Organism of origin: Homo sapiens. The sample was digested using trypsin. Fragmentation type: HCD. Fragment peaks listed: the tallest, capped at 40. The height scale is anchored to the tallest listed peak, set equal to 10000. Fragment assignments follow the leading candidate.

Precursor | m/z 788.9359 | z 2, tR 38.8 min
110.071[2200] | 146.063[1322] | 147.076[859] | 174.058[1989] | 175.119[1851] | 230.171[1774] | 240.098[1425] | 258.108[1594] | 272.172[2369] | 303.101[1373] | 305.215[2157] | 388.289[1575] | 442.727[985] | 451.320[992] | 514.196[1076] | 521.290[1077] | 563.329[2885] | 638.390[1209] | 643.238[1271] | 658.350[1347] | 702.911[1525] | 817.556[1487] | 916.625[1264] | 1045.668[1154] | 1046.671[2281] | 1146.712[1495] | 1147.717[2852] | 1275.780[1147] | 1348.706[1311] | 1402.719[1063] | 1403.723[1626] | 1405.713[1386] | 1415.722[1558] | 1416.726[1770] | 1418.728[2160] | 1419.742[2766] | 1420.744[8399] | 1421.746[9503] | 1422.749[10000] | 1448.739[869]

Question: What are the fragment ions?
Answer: {"y1 +R": 175.12, "y2 +P": 272.17, "y4 +LK[TMTpro]": 817.56, "y5 +V": 916.63, "y6 +E": 1045.67, "y7 +T": 1146.71, "b1 +[Acetyl]-M": 174.06, "b2 +E": 303.10, "b4-H2O": 514.20, "b5-H2O": 643.24, "a1": 146.06, "whole tag": 305.22}

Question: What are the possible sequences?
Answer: [Acetyl]-MEQTEVLK[TMTpro]PR, 0.99

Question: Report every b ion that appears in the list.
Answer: b1 and b2.